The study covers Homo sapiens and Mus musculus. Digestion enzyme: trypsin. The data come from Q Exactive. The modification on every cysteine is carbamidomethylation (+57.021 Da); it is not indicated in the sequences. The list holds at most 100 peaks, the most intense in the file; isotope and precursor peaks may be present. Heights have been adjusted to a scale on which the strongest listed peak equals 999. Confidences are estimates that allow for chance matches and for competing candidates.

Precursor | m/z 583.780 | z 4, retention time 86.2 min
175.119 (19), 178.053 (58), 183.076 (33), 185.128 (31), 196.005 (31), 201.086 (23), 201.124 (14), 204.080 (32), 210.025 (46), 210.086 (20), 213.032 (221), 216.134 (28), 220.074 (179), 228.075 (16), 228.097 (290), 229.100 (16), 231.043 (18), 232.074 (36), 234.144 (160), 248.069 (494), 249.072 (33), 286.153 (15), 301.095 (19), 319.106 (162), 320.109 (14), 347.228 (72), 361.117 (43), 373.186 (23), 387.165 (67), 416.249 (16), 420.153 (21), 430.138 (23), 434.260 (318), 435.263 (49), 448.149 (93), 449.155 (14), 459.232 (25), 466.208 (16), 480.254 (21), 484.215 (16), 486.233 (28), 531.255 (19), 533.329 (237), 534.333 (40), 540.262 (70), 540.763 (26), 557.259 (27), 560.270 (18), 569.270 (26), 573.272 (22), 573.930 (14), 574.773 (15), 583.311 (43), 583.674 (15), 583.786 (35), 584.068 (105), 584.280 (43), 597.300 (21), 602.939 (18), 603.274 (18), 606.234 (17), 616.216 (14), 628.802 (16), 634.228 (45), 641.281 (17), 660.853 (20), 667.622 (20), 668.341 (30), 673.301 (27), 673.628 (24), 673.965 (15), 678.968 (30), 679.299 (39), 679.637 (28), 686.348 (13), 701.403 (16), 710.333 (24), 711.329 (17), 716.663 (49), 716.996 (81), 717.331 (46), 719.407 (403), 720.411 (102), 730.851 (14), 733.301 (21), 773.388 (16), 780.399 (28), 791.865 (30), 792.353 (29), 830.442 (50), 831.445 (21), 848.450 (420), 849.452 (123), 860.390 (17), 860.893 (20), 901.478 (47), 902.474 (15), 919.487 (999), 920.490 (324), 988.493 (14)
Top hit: ALLNNSHYYHMAHGKDFASR
Reliability: 90%
Mods: none
Molecular formula: C103H150N32O29S
Intensity explained: 9%
Bond coverage: 13 of 19
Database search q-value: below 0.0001
Ion assignments:
717.00	y18 3+ iso1
716.66	y18 3+
717.33	y18 3+ iso2
679.30	y17 3+ iso1
185.13	b2
791.87	y13 2+
678.97	y17 3+
486.23	y9-NH3 2+
679.64	y17 3+ iso2
780.40	y7
459.23	y8 2+
710.33	y12 2+
480.25	y4
860.89	b15-NH3 2+
175.12	y1
603.27	y15 3+ iso1
602.94	y15 3+
560.27	y10 2+
860.39	y14 2+
628.80	y11 2+
573.93	y14 3+
988.49	y9